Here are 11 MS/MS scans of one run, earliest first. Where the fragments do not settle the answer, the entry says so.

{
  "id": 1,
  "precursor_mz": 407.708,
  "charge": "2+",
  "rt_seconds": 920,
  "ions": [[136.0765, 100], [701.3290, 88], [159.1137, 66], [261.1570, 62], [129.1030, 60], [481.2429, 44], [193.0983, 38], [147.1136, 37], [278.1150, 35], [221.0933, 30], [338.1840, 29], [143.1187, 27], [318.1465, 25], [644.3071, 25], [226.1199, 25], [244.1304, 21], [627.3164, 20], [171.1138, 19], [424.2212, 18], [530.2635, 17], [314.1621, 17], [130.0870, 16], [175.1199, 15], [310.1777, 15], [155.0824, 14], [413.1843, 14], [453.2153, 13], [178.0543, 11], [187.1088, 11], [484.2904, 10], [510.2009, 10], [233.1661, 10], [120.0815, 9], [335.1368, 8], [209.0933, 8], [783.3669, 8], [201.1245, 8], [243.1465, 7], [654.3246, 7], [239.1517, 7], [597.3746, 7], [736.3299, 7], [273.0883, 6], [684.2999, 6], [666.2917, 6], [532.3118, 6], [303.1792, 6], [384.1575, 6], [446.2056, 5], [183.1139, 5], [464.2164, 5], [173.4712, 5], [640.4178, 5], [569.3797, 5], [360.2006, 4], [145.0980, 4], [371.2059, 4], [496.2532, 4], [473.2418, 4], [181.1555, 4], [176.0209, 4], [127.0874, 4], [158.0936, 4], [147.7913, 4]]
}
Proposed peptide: IGYGYNK
Conf.: 0.99
Peak annotations:
- y(1)-18, 129.1030
- y(1)-17, 130.0870
- imm(Y), 136.0765
- a(2), 143.1187
- y(1), 147.1136
- b(2), 171.1138
- int GY-28, 193.0983
- int GY, 221.0933
- y(2)-18, 243.1465
- y(2)-17, 244.1304
- y(2), 261.1570
- int YN, 278.1150
- int GYN, 335.1368
- int YGY, 384.1575
- y(3), 424.2212
- y(4)-17, 464.2164
- y(4), 481.2429
- y(5), 644.3071
- y(6)-17, 684.2999
- y(6), 701.3290

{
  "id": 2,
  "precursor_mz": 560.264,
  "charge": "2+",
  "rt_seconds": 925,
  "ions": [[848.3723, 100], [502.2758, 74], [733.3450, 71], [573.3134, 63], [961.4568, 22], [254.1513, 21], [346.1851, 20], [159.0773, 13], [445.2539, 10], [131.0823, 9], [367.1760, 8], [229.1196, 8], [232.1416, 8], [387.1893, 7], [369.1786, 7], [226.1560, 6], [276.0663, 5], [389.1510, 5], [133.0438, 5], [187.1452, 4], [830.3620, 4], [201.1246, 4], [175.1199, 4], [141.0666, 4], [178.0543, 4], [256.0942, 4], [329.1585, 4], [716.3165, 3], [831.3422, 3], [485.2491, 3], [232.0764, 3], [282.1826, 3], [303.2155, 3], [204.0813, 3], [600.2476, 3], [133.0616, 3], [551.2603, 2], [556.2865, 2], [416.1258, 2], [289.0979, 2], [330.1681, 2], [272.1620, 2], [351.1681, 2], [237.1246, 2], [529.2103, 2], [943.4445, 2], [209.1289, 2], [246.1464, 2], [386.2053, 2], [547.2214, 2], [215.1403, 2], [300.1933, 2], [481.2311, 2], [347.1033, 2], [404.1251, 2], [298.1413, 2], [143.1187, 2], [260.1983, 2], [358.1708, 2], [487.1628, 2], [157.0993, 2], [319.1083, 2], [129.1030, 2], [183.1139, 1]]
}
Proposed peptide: GTLDC(cam)AGVNGR
Conf.: 0.99
Peak annotations:
- int GV-28, 129.1030
- a(2), 131.0823
- imm(C(cam)), 133.0438
- b(2)-18, 141.0666
- int GV, 157.0993
- b(2), 159.0773
- y(1), 175.1199
- int TL-28, 187.1452
- int LD-28, 201.1246
- int C(cam)A-28, 204.0813
- int TL, 215.1403
- int LD, 229.1196
- int C(cam)A, 232.0764
- y(2), 232.1416
- b(3)-18, 254.1513
- b(3), 272.1620
- int DC(cam), 276.0663
- int C(cam)AG, 289.0979
- y(3)-17, 329.1585
- int TLD, 330.1681
- y(3), 346.1851
- int DC(cam)A, 347.1033
- y(7)^2, 367.1760
- b(4)-18, 369.1786
- b(4), 387.1893
- int LDC(cam), 389.1510
- int DC(cam)AG, 404.1251
- y(4), 445.2539
- y(9)^2, 481.2311
- y(5)-17, 485.2491
- y(5), 502.2758
- b(5)-18, 529.2103
- b(5), 547.2214
- p-18^2, 551.2603
- y(6)-17, 556.2865
- y(6), 573.3134
- b(6)-18, 600.2476
- y(7)-17, 716.3165
- y(7), 733.3450
- y(8)-18, 830.3620
- y(8)-17, 831.3422
- y(8), 848.3723
- y(9)-18, 943.4445
- y(9), 961.4568

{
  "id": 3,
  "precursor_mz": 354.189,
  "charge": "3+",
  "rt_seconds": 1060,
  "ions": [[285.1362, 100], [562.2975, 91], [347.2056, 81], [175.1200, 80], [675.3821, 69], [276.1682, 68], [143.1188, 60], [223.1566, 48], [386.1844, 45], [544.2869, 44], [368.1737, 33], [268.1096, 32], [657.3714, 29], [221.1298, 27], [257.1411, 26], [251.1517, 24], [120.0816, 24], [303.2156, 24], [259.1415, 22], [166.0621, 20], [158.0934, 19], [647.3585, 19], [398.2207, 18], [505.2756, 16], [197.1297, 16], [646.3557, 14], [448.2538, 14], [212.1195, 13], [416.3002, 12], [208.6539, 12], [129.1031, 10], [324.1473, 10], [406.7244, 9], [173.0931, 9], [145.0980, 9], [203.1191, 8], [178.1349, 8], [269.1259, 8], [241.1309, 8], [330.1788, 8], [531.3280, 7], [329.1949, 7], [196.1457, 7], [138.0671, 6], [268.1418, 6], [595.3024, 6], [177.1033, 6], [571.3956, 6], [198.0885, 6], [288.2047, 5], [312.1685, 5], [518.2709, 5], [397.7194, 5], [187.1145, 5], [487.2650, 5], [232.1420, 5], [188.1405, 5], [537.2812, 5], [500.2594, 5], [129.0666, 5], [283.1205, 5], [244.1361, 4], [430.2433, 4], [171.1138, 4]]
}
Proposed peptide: TFHIGGTATR
Conf.: 0.99
Peak annotations:
- imm(F), 120.0816
- int IG-28, 143.1188
- int TA-28, 145.0980
- y(1)-17, 158.0934
- int IG, 171.1138
- int TA, 173.0931
- y(1), 175.1200
- a(2), 221.1298
- int HI-28, 223.1566
- b(4)-18^2, 241.1309
- y(5)-18^2, 244.1361
- int HI, 251.1517
- int FH-28, 257.1411
- y(2)-17, 259.1415
- y(2), 276.1682
- int FH, 285.1362
- y(3)-18, 329.1949
- y(3)-17, 330.1788
- y(3), 347.2056
- b(3)-18, 368.1737
- b(3), 386.1844
- y(8)-18^2, 397.7194
- int FHI, 398.2207
- y(8)^2, 406.7244
- y(4)-18, 430.2433
- y(4), 448.2538
- y(5)-18, 487.2650
- y(5), 505.2756
- y(6)-18, 544.2869
- y(6), 562.2975
- b(6)-18, 595.3024
- y(7)-18, 657.3714
- y(7), 675.3821

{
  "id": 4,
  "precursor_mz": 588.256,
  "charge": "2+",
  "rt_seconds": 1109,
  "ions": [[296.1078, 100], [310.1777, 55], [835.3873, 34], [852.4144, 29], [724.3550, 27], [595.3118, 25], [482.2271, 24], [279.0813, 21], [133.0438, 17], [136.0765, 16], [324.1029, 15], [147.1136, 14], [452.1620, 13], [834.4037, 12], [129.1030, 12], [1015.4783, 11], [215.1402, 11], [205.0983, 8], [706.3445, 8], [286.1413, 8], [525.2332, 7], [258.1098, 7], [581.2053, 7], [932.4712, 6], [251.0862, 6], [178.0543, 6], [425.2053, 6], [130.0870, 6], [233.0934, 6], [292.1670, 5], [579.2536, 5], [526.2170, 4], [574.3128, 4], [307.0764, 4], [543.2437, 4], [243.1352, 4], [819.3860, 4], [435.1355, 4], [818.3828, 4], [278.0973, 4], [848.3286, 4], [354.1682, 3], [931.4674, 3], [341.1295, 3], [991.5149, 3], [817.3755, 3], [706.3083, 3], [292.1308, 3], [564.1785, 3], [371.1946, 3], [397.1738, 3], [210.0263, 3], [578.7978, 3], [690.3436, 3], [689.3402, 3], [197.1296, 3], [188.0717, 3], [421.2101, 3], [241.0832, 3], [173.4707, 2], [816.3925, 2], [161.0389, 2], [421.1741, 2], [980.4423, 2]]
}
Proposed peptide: C(cam)YQELGDYK
Conf.: 0.99
Peak annotations:
- y(1)-18, 129.1030
- y(1)-17, 130.0870
- a(1), 133.0438
- imm(Y), 136.0765
- y(1), 147.1136
- int EL-28, 215.1402
- int EL, 243.1352
- int QE, 258.1098
- int LGD, 286.1413
- int YQ, 292.1308
- y(2)-18, 292.1670
- a(2), 296.1078
- y(2), 310.1777
- b(2), 324.1029
- y(6)-17^2, 354.1682
- int QEL, 371.1946
- int YQE, 421.1741
- y(3), 425.2053
- b(3)-17, 435.1355
- b(3), 452.1620
- y(4), 482.2271
- b(4)-17, 564.1785
- p-18^2, 579.2536
- b(4), 581.2053
- y(5), 595.3118
- y(6)-18, 706.3445
- y(6), 724.3550
- y(7)-18, 834.4037
- y(7)-17, 835.3873
- b(7)-18, 848.3286
- y(7), 852.4144
- y(8), 1015.4783

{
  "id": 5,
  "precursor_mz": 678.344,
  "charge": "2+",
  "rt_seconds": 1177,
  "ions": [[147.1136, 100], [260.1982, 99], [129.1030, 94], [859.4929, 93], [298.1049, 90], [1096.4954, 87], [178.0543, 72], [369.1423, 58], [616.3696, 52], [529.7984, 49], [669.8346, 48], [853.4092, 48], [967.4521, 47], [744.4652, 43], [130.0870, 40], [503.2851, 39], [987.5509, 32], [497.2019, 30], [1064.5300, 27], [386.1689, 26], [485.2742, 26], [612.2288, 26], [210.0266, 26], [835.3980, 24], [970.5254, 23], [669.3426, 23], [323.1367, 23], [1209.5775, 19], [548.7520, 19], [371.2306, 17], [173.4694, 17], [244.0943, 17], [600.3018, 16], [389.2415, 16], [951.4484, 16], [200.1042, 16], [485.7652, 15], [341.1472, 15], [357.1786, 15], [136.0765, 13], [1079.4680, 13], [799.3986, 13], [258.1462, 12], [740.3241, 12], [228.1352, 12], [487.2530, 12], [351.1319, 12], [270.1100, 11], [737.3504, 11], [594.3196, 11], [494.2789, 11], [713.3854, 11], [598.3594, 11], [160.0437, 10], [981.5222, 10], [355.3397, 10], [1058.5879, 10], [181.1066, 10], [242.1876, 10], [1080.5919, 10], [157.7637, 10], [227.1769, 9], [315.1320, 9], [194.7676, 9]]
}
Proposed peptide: (pyro)-QGEAQDKLNELK
Conf.: 0.99
Peak annotations:
- y(1)-18, 129.1030
- y(1)-17, 130.0870
- y(1), 147.1136
- int AQ, 200.1042
- int LN, 228.1352
- y(2)-18, 242.1876
- int QD, 244.0943
- y(2), 260.1982
- a(3), 270.1100
- b(3), 298.1049
- int AQD, 315.1320
- a(4), 341.1472
- b(4)-18, 351.1319
- int LNE, 357.1786
- b(4), 369.1423
- y(3)-18, 371.2306
- int GEAQ, 386.1689
- y(3), 389.2415
- y(4)-18, 485.2742
- y(8)-17^2, 485.7652
- y(8)^2, 494.2789
- b(5), 497.2019
- y(4), 503.2851
- y(9)^2, 529.7984
- b(10)^2, 548.7520
- y(10)^2, 594.3196
- y(5)-18, 598.3594
- b(6), 612.2288
- y(5), 616.3696
- p-18^2, 669.3426
- p-17^2, 669.8346
- b(7), 740.3241
- y(6), 744.4652
- b(8)-18, 835.3980
- b(8), 853.4092
- y(7), 859.4929
- b(9), 967.4521
- y(8)-17, 970.5254
- y(8), 987.5509
- y(9), 1058.5879
- b(10)-17, 1079.4680
- b(10), 1096.4954
- b(11), 1209.5775

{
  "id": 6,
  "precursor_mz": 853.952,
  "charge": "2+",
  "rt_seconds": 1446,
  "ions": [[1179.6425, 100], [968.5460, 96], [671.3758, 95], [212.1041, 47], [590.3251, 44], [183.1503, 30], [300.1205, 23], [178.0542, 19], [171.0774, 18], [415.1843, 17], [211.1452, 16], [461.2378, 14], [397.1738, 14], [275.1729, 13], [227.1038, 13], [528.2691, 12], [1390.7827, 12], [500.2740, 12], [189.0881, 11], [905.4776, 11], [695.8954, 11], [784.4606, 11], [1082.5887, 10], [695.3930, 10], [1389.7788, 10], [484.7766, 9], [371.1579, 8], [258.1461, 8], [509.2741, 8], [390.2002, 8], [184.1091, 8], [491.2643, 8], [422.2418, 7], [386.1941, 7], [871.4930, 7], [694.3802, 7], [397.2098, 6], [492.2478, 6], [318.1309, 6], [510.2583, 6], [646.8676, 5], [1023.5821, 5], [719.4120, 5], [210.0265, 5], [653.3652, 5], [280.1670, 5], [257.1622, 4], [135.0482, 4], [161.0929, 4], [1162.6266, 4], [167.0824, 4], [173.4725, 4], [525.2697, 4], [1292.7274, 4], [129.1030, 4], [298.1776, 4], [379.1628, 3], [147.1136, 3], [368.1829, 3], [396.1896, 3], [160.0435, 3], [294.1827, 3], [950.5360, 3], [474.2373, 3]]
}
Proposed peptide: STEPLPNPSLPIADQK
Conf.: 0.99
Peak annotations:
- y(1)-18, 129.1030
- y(1), 147.1136
- a(2), 161.0929
- b(2)-18, 171.0774
- int PL-28, 183.1503
- int PN-28, 184.1091
- b(2), 189.0881
- int PL, 211.1452
- int PN, 212.1041
- int EP, 227.1038
- y(2)-18, 257.1622
- y(2)-17, 258.1461
- y(2), 275.1729
- int PSL-18, 280.1670
- int PSL, 298.1776
- b(3)-18, 300.1205
- b(3), 318.1309
- y(3), 390.2002
- int PNPS, 396.1896
- b(4)-18, 397.1738
- int PIAD, 397.2098
- b(4), 415.1843
- int PLPN, 422.2418
- y(4), 461.2378
- y(9)^2, 484.7766
- a(5), 500.2740
- int PNPSL, 509.2741
- b(5)-18, 510.2583
- int PIADQ, 525.2697
- b(5), 528.2691
- y(11)^2, 590.3251
- y(12)^2, 646.8676
- y(6)-18, 653.3652
- y(6), 671.3758
- y(13)^2, 695.3930
- y(13)^2 M+1, 695.8954
- y(7), 784.4606
- y(8), 871.4930
- y(9)-18, 950.5360
- y(9), 968.5460
- y(10), 1082.5887
- y(11)-17, 1162.6266
- y(11), 1179.6425
- y(12), 1292.7274
- y(13), 1389.7788
- y(13) M+1, 1390.7827

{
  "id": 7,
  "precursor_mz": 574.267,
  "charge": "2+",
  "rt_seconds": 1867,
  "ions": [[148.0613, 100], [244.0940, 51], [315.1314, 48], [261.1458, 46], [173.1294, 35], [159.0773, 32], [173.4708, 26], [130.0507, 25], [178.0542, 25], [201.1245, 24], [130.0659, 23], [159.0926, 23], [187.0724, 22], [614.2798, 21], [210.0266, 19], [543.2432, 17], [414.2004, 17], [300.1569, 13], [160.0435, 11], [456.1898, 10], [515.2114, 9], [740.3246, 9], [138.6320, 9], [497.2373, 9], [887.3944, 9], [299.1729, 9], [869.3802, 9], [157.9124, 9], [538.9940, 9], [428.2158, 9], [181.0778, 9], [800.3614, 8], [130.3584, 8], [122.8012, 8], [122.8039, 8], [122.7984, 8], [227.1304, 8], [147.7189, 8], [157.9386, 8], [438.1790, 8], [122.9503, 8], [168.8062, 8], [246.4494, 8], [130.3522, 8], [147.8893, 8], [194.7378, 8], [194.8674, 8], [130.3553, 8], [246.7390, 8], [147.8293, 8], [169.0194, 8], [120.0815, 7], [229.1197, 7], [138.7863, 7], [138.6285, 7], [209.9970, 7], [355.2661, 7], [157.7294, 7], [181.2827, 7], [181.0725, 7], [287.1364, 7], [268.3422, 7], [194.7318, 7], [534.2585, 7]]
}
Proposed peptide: DAGAVEAWSLE
Conf.: 0.99
Peak annotations:
- y(1)-18, 130.0507
- y(1), 148.0613
- a(2), 159.0773
- imm(W), 159.0926
- int SL-28, 173.1294
- b(2), 187.0724
- int SL, 201.1245
- int VE, 229.1197
- b(3), 244.0940
- y(2), 261.1458
- a(4), 287.1364
- int AGAV, 299.1729
- int AVE, 300.1569
- b(4), 315.1314
- b(5), 414.2004
- y(4), 534.2585
- b(6), 543.2432
- b(7), 614.2798
- b(8), 800.3614
- b(9)-18, 869.3802
- b(9), 887.3944

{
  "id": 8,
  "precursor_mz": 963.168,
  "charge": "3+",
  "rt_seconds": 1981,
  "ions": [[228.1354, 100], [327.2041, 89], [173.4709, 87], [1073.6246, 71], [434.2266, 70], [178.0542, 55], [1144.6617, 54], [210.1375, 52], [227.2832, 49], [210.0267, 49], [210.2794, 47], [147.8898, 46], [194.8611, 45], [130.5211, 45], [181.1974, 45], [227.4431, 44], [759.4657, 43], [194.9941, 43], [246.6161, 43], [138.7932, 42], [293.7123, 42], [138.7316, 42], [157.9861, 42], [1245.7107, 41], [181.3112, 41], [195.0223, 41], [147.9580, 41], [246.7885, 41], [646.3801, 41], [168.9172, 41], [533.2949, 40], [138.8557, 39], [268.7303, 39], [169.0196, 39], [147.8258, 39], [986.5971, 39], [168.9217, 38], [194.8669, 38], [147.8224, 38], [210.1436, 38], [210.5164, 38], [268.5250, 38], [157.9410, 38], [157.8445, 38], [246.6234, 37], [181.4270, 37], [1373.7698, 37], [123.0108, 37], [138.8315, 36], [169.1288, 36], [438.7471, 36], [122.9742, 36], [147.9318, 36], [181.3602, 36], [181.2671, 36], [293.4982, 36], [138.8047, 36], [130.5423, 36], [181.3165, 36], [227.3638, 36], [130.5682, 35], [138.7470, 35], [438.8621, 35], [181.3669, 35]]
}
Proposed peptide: VQVIDQDSATGDALTGATASNIILVETGK
Conf.: 0.90
Peak annotations:
- b(2), 228.1354
- b(3), 327.2041
- y(4), 434.2266
- y(5), 533.2949
- y(6), 646.3801
- y(7), 759.4657
- y(9), 986.5971
- y(10), 1073.6246
- y(11), 1144.6617
- y(12), 1245.7107
- y(14), 1373.7698

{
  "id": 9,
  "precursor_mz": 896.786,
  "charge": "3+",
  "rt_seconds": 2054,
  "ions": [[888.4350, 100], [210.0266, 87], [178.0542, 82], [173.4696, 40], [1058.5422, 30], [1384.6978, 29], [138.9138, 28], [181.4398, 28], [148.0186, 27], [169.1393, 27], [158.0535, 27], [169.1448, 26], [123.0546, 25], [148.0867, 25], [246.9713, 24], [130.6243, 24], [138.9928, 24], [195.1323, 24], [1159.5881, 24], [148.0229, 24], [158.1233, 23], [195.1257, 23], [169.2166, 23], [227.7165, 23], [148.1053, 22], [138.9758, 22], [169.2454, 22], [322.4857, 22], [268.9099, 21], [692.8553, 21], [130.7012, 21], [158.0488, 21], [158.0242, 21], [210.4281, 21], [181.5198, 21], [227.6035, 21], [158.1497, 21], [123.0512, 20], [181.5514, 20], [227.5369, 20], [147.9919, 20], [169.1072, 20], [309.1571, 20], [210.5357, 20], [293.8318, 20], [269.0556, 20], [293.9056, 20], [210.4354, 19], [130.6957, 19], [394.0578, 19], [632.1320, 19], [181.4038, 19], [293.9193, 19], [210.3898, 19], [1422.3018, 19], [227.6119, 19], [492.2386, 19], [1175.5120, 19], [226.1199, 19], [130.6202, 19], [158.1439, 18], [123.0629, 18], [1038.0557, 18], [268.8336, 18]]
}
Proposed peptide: GVAAYLGMDVIDVPGATGLPDTDIEAK
Conf.: 0.60
Peak annotations:
- y(14)^2, 692.8553
- y(8), 888.4350
- y(10), 1058.5422
- y(11), 1159.5881
- y(14), 1384.6978

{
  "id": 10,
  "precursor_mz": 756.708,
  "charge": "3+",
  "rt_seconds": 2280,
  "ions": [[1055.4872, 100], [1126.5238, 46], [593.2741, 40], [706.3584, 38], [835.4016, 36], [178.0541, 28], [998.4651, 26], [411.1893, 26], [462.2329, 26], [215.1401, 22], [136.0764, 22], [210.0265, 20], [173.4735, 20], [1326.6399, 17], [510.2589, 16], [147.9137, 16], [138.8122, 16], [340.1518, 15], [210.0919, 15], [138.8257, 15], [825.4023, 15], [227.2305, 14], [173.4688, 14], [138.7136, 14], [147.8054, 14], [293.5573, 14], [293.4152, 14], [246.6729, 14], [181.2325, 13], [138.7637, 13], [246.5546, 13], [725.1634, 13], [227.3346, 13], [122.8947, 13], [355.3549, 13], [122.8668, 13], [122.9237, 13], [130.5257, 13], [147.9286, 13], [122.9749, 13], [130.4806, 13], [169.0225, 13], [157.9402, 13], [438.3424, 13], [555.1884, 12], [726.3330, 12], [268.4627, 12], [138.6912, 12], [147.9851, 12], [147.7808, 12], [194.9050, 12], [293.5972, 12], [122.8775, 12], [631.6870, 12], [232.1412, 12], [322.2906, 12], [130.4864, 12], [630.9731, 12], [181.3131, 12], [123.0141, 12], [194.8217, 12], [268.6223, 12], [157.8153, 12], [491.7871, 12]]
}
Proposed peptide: EIDAVESVVSLAGYEIMTEGR
Conf.: 0.90
Peak annotations:
- imm(Y), 136.0764
- a(2), 215.1401
- y(2), 232.1412
- b(3)-18, 340.1518
- b(4)-18, 411.1893
- y(4), 462.2329
- b(5)-18, 510.2589
- y(5), 593.2741
- y(6), 706.3584
- b(7)-18, 726.3330
- b(8)-18, 825.4023
- y(7), 835.4016
- y(8), 998.4651
- y(9), 1055.4872
- y(10), 1126.5238
- y(12), 1326.6399

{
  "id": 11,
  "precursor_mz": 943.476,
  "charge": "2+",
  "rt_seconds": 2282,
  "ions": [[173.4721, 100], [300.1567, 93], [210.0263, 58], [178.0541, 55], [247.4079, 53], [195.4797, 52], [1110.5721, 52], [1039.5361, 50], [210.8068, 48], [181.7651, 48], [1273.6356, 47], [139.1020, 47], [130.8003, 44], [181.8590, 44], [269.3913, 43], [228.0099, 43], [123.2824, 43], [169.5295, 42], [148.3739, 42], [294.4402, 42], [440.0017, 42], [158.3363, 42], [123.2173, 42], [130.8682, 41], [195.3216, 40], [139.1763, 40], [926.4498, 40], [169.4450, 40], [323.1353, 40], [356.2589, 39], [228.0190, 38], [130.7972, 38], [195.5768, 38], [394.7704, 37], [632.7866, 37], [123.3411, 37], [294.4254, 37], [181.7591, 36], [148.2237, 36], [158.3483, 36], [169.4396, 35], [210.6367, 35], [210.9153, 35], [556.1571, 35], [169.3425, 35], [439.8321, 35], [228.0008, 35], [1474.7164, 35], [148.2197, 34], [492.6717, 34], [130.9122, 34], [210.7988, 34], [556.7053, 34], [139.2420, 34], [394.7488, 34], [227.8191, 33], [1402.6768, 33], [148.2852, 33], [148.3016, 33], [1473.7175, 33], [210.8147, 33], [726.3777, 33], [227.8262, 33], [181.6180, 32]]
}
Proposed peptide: DAILAEYALDTLESAYK
Conf.: 0.90
Peak annotations:
- b(3), 300.1567
- y(8), 926.4498
- y(9), 1039.5361
- y(10), 1110.5721
- y(11), 1273.6356
- y(12), 1402.6768
- y(13), 1473.7175
- y(13) M+1, 1474.7164

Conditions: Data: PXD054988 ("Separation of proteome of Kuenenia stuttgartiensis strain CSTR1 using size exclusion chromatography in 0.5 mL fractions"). Material from Candidatus Kuenenia stuttgartensis was analysed. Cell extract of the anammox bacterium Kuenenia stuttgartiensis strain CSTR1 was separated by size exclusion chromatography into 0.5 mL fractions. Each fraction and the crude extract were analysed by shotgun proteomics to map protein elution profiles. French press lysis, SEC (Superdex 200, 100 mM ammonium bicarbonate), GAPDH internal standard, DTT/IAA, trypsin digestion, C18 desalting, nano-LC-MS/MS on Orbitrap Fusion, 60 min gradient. Sample conditions: run type: fraction series; strain: CSTR1; material: cell extract; extract: size exclusion fraction F4 (0.5 mL); fraction: F4. The peptides come from proteins digested with trypsin. Spectra were acquired by HCD fragmentation; the instrument was Orbitrap Fusion.